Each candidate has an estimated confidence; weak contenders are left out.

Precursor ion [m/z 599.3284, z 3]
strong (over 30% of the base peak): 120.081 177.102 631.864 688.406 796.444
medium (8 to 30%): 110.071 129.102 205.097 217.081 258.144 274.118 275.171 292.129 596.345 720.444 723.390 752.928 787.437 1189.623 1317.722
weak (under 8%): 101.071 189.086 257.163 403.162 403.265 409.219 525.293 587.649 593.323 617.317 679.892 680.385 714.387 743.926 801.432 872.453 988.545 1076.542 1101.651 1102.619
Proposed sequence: GFSELASRLDGFLKQK - 0.99
Chemical formula: C81H130N22O24
Calculated mass: 1794.9628 Da
Intensity explained: 85%
Backbone bonds with an ion: 8 of 15
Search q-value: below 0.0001
From protein: GTPase Der (der, B2UMV5)
Species: Akkermansia muciniphila
Measured neutral mass: 1794.963 Da
Fragment assignments: imm. Q 101.07 | imm. F 120.08 | y1-H2O 129.10 | a2 177.10 | int(SE-CO) 189.09 | b2 205.10 | int(SE) 217.08 | y2-H2O 257.16 | y2-NH3 258.14 | b3-H2O 274.12 | y2 275.17 | b3 292.13 | b4-H2O 403.16 | y3 403.27 | precursor-H2O 3+ 593.32 | y10 2+ 596.35 | y11 2+ 631.86 | y12-NH3 2+ 679.89 | y12 2+ 688.41 | y6 720.44 | y13-H2O 2+ 743.93 | y13 2+ 752.93 | y14-H2O 2+ 787.44 | y14 2+ 796.44 | b10 1076.54

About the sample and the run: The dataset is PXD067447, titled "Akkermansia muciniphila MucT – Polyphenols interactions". Species: Akkermansia muciniphila ATCC BAA-835. Sample conditions: strain: MucT (ATCC BAA-835); material: cells; medium: basal medium; treatment: vehicle control; time: 21 h. Digestion was done with trypsin. Instrument: Orbitrap Exploris 480, HCD.